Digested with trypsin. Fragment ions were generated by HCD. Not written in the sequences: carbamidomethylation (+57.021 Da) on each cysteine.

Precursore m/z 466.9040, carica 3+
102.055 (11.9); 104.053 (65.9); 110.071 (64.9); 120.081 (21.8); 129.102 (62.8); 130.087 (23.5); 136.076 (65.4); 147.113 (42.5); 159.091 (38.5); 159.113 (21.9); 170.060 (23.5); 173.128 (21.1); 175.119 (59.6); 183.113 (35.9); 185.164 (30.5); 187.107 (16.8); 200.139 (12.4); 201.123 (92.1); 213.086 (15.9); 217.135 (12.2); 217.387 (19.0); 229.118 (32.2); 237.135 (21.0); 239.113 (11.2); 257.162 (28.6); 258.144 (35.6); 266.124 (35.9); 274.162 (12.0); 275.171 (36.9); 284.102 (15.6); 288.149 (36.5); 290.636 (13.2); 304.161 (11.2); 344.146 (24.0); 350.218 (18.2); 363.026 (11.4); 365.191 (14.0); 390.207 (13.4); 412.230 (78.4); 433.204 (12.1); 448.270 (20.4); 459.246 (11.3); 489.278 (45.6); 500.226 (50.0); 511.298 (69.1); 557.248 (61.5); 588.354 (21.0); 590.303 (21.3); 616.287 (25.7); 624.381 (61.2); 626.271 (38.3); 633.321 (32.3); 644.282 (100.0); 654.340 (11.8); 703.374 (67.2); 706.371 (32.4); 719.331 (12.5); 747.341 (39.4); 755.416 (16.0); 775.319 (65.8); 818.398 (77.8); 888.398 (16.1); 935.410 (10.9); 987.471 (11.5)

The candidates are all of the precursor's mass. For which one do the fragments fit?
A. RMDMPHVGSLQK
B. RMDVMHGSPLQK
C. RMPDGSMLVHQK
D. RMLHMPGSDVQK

C

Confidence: confident
Peak identities: y1 (147.113); y2 (275.171); y3 (412.230); y4 (511.298); y5 (624.381); y6 (755.416); b2 (288.149); b4 (500.226); b5 (557.248); b6 (644.282); b7 (775.319); b8 (888.398); b9 (987.471); y1-H2O (129.102); y1-NH3 (130.087); y2-H2O (257.162); y2-NH3 (258.144); b6-H2O (626.271); a6 (616.287); internal PD (213.086); internal VH (237.135); internal HQ (266.124); internal LVH (350.218); internal VHQ (365.191); imm(M) (104.053); imm(H) (110.071)